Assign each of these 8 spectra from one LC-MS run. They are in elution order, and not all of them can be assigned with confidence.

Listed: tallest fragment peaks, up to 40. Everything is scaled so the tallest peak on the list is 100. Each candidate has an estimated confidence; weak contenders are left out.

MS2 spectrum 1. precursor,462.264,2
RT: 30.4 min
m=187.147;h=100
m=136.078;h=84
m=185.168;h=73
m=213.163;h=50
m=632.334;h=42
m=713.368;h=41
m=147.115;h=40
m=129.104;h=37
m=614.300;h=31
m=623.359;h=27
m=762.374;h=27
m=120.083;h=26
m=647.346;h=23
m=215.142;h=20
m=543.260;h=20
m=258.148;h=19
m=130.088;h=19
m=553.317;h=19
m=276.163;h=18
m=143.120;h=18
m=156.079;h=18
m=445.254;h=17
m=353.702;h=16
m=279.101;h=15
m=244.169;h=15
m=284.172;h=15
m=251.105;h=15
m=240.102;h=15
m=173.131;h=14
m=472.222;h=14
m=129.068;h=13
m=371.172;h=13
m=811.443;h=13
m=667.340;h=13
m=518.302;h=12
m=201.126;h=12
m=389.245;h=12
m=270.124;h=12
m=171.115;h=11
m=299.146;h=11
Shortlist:
- KEFLNSGK selected as M+1, 0.95
Intensity explained: 18% | Cleavages seen: 4 of 7 | Protein match: ATP-dependent Clp protease proteolytic subunit (CNY62_02470, A0A1D2L6Y7)
Peak assignments: imm(F) = 120.08, y1-NH3 = 130.09, y1 = 147.12, b2 = 258.15, b4 = 518.30, b5 = 632.33, y6-H2O = 647.35

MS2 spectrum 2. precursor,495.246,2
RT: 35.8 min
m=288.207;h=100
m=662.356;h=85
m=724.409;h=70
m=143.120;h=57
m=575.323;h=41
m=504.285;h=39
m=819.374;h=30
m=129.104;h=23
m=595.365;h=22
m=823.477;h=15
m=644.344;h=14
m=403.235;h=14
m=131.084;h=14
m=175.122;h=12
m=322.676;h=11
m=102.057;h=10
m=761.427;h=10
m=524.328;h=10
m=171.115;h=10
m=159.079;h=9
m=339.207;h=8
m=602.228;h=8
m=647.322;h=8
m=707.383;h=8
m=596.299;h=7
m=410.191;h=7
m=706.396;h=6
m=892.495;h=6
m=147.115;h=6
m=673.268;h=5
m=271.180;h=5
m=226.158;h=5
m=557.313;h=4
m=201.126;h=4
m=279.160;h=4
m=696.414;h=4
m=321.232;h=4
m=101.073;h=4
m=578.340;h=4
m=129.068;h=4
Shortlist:
- GIGDYHEAK, 0.35
Peak assignments: imm(E) = 102.06, y1-H2O = 129.10, a2 = 143.12, y1 = 147.12, b2 = 171.12, y2-NH3 = 201.13, y7^2 = 410.19, y5 = 647.32, y7 = 819.37

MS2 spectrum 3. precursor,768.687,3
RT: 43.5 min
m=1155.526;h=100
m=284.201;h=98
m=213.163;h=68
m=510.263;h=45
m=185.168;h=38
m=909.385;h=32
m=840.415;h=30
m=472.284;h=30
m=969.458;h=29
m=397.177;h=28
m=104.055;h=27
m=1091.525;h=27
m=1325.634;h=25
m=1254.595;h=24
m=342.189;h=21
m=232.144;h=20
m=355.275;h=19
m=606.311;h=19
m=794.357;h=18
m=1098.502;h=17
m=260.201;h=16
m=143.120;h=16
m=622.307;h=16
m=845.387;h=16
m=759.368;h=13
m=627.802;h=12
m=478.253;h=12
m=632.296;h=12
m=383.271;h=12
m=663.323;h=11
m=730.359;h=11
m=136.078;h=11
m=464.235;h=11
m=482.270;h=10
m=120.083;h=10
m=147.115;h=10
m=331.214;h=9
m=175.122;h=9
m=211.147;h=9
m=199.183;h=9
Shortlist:
- MPLIEMHGNN[Deamidated]GSIDGDSAAAM[Oxidation]R, 0.65
- MPLIEMHGNNGSIDGDSAAAM[Oxidation]R selected as M+1, 0.15
- MPLIEMHGN[Deamidated]NGSIDGDSAAAM[Oxidation]R, 0.10
Either deamidation, or the instrument picked a heavier isotope.
Protein match: DNA topoisomerase 4 subunit A (parC, A0A1D2L5Y2)
Peak assignments (top candidate): imm(M) = 104.06, y1 = 175.12, b3 = 342.19, y4 = 464.24, y6 = 622.31, y8-CH4SO = 730.36, y8 = 794.36, y9-CH4SO = 845.39, y9 = 909.39

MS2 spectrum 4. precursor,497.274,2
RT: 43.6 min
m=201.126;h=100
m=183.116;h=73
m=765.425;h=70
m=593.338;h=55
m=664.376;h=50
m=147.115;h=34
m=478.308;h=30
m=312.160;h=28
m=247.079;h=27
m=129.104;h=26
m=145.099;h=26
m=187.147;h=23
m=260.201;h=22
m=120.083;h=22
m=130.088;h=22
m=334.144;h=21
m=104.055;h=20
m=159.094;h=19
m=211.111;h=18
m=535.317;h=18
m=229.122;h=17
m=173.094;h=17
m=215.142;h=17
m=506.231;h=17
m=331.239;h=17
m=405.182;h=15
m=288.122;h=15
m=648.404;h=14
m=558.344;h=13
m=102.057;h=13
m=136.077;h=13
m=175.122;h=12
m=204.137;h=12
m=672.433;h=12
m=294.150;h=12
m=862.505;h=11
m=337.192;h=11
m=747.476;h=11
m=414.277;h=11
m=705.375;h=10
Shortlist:
- MDVITSISK, 0.95
Intensity explained: 19% | Cleavages seen: 5 of 8
Peak assignments: imm(M) = 104.06, y1-H2O = 129.10, y1-NH3 = 130.09, y1 = 147.12, b2 = 247.08, y5 = 535.32, y6 = 648.40, y7 = 747.48, y8 = 862.51
Looks chimeric with: EVTADFAIK (2+), giving b2 = 229.12, y2 = 260.20, y3 = 331.24, y4 = 478.31, y5 = 593.34, y6 = 664.38, y7 = 765.43

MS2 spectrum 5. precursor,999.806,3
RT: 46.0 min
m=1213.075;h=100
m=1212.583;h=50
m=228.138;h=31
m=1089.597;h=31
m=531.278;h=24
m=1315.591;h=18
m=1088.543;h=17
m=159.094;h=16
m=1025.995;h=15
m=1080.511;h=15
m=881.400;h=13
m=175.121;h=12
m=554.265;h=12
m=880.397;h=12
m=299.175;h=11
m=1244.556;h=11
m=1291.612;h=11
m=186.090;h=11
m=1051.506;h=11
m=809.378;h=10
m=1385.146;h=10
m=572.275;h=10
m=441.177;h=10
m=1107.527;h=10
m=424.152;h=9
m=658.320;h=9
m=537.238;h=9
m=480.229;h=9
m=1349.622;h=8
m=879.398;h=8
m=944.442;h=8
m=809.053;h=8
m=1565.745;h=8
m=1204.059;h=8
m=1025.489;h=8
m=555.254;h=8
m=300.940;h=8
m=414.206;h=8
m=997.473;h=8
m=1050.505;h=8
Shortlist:
- INADGTPNYGGEQ[Deamidated]IHIAGNESYYPVC[Carbamidomethyl]R selected as M+1, 0.55
- INADGTPNYGGEQIHIAGNESYYPVC[Carbamidomethyl]R selected as M+2, 0.20
- INADGTPN[Deamidated]YGGEQIHIAGNESYYPVC[Carbamidomethyl]R selected as M+1, 0.15
Either deamidation, or the instrument picked a heavier isotope.
Protein match: Thymidine kinase (tdk, A0A1D2LST0)
Peak assignments (top candidate): y1 = 175.12, b2 = 228.14, b3 = 299.18, b4 = 414.21, y4 = 531.28, b6-H2O = 554.27, b6-NH3 = 555.25, b6 = 572.28, y7 = 944.44, y17^2 = 997.47, y21-H2O^2 = 1204.06, y21^2 = 1213.08, y10 = 1244.56, y11 = 1315.59, y24^2 = 1349.62, y25^2 = 1385.15, y13 = 1565.75

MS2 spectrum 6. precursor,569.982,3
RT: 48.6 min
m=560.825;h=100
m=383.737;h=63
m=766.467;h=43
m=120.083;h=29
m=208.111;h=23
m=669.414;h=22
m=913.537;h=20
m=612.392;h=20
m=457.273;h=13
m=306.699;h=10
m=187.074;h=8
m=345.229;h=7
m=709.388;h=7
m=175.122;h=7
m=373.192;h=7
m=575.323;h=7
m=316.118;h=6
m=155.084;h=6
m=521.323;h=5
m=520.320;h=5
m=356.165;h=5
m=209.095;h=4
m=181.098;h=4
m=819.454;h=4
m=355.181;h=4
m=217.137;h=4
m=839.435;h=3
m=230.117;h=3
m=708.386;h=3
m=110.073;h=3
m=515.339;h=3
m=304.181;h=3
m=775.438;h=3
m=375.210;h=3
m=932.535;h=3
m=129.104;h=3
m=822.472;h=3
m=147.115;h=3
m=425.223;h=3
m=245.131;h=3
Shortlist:
- KITIDETMTVSELAR selected as M+1, 0.35
Peak assignments: y1 = 175.12, y5 = 575.32, y7 = 775.44

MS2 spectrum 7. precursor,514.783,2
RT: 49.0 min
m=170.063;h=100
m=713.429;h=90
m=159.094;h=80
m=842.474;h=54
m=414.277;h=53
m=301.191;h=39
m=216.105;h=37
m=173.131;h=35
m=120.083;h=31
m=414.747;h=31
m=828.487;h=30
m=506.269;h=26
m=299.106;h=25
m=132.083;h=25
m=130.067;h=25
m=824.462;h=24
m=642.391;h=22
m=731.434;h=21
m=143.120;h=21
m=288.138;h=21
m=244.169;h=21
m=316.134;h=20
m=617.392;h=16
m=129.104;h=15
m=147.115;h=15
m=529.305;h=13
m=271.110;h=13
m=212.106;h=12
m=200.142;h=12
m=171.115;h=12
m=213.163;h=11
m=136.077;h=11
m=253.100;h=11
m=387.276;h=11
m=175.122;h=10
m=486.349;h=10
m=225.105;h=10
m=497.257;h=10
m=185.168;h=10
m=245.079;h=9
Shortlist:
- WEALDIGPK, 0.99
Intensity explained: 50% | Cleavages seen: 8 of 8 | Protein match: Phosphoglycerate kinase (pgk, A0A1D2KJJ8)
Peak assignments: y1-H2O = 129.10, int(IG-CO) = 143.12, y1 = 147.12, imm(W) = 159.09, int(IG) = 171.12, y2 = 244.17, a2 = 288.14, y3 = 301.19, b2 = 316.13, y4 = 414.28, p-NH3^2 = 506.27, y5 = 529.31, y6 = 642.39, y7 = 713.43, y8-H2O = 824.46, y8 = 842.47

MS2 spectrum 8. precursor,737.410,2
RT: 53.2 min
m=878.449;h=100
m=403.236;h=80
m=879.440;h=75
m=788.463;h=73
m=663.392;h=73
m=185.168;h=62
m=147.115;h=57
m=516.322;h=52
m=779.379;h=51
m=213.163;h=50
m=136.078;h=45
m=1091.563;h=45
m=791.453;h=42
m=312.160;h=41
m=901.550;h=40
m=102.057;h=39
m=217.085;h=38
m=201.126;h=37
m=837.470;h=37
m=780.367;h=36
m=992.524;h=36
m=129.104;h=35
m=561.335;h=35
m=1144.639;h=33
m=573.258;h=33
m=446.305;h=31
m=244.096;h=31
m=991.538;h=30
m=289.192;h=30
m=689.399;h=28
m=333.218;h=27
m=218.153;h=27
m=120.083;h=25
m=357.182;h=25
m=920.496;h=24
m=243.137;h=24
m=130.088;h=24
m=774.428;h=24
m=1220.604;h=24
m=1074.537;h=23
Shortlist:
- DTLNEIVQN[Deamidated]LSVK, 0.90
Intensity explained: 34% | Cleavages seen: 9 of 12 | Protein match: Chaperone protein DnaK (dnaK, A0A1D2KP24)
Peak assignments: imm(E) = 102.06, y1-H2O = 129.10, y1-NH3 = 130.09, y1 = 147.12, b2 = 217.09, b3-H2O = 312.16, y3 = 333.22, int(LNE) = 357.18, y4 = 446.31, y5 = 561.34, b5 = 573.26, y6 = 689.40, y7 = 788.46, y8 = 901.55, y10 = 1144.64

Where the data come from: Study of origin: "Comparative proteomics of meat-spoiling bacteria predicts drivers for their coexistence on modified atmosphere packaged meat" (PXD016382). Sample details: material: bacterial cells; medium: meat simulation medium; time: exponential growth phase. Proteins were cut into peptides with trypsin. Setup: Q Exactive HF-X, HCD.